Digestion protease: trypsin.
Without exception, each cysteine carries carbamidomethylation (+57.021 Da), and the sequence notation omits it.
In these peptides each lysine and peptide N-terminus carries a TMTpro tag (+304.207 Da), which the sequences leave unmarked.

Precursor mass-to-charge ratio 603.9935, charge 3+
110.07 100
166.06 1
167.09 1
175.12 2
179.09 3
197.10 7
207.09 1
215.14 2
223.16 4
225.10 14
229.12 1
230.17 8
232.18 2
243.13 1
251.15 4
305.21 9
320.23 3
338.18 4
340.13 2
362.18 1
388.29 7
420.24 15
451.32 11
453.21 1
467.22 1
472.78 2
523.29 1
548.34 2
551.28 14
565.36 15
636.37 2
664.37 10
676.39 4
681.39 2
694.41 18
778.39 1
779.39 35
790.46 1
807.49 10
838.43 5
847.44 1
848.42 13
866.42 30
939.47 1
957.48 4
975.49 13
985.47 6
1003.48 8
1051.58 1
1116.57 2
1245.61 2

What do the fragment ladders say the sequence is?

The precursor m/z of 603.9935 at charge 3+ translates to a neutral mass of 1808.959 Da.

y ions read from the C-terminal end; the starting point is water plus a proton (19.018):
y1 451.32: +432.30 = K(+304.21)
y2 565.36: +114.04 = N
y3 694.41: +129.05 = E
y4 807.49: +113.08 = L/I
From the last y ion to the whole peptide (MH+): 1002.48 = a stretch of undetermined residues

Start at 1.007 (a proton) and follow the b series from the N-terminus:
b1 420.24: +419.23 = D with the terminal +304.21
b2 551.28: +131.04 = M
b3 664.37: +113.09 = L/I
b4 779.39: +115.02 = D
b5 866.42: +87.03 = S
b6 1003.48: +137.06 = H
b7 1116.57: +113.09 = L/I
b8 1245.61: +129.04 = E
Gap from the last b ion to MH+ - H2O: 546.35 = a mass that would fit K(+304.21) + N

The peptide assignment is DMLDSHLENK, for which the calculated mass is 1808.959 Da. The masses do not tell L from I, so that choice is not read from the ladders.

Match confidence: 0.99
Labelled peaks: 110.07: imm(H); 779.39: b4; 866.42: b5; 694.41: y3; 420.24: b1; 565.36: y2; 225.10: internal-SH; 551.28: b2; 975.49: a6; 848.42: b5-H2O; 451.32: y1; 807.49: y4; 664.37: b3; 305.21: tag ion; 1003.48: b6; 197.10: internal-SH-CO; 985.47: b6-H2O; 838.43: a5; 338.18: internal-SHL; 676.39: y3-H2O; 251.15: internal-HL; 223.16: internal-HL-CO; 472.78: y5 2+; 636.37: a3; 1116.57: b7; 215.14: internal-LE-CO; 1245.61: b8; 548.34: y2-NH3; 340.13: internal-DSH; 523.29: a2; 467.22: internal-SHLE; 207.09: internal-SH-H2O; 229.12: internal-LD; 453.21: internal-LDSH; 243.13: internal-LE; 790.46: y4-NH3